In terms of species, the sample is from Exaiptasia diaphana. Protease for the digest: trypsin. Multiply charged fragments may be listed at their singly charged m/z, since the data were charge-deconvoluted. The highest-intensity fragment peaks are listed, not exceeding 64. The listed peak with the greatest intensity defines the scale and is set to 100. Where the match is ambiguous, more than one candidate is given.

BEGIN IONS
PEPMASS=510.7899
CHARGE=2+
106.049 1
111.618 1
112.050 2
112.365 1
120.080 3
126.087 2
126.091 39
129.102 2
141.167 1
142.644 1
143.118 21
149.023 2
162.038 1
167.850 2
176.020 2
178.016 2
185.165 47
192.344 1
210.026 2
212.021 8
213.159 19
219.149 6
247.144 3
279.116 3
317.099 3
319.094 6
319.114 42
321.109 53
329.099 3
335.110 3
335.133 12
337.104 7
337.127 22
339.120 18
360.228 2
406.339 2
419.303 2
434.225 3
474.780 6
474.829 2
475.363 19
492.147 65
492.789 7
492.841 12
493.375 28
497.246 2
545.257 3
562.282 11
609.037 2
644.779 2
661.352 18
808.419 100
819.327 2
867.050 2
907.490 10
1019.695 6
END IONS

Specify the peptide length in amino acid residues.
The peptide is 9 residues long.

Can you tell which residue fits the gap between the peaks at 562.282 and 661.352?
They sit 99.070 apart, and that matches valine (V) (residue mass 99.068).

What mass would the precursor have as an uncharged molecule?
In daltons, 1019.565, from (m/z − 1.00728) × 2.

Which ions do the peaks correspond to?
y_4 (434.225), y_5 +Q (562.282), y_6 +V (661.352), y_7 +F (808.419), y_8 +V (907.490), b_2 +LV (213.159), b_3 +F (360.228), y_1-H2O (129.102), y_5-NH3 (545.257), a_2 (185.165), F immonium (120.080)

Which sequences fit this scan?
  LVFVQSAEK | 99%